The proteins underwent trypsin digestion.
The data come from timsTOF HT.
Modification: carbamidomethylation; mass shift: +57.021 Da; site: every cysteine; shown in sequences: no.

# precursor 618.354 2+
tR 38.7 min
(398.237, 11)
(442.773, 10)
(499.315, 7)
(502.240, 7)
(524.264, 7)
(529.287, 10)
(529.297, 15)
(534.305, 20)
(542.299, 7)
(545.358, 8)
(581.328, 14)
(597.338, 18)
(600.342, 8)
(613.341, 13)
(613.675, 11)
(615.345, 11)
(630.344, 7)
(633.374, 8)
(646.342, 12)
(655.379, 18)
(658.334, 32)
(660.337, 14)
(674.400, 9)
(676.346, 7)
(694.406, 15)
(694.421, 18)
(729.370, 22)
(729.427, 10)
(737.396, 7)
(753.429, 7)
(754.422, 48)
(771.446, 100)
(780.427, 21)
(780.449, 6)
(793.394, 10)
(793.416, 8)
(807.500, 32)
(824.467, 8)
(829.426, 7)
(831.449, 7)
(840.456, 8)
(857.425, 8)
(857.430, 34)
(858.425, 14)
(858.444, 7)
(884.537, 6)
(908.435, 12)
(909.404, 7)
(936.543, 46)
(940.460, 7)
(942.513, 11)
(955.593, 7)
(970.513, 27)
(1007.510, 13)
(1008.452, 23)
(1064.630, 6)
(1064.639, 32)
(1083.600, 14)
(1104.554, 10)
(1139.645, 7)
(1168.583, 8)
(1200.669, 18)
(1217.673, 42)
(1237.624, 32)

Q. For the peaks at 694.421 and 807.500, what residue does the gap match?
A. That is a gap of 113.079, so it matches leucine or isoleucine (L/I) (residue mass 113.084).

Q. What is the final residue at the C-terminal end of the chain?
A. Lysine [K].

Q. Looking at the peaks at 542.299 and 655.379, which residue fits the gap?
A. The peaks are 113.080 apart, matching leucine or isoleucine (L/I) with residue mass 113.084.

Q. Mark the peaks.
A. 542.30 b5, 581.33 y5, 655.38 b6, 694.42 y6, 807.50 y7, 936.54 y8, 1064.64 y9

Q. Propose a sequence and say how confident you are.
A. GNKELLSVFTK
ID confidence: very high, 99%

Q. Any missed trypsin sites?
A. The count is 1, after K3.

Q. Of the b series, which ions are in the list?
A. b5 and b6.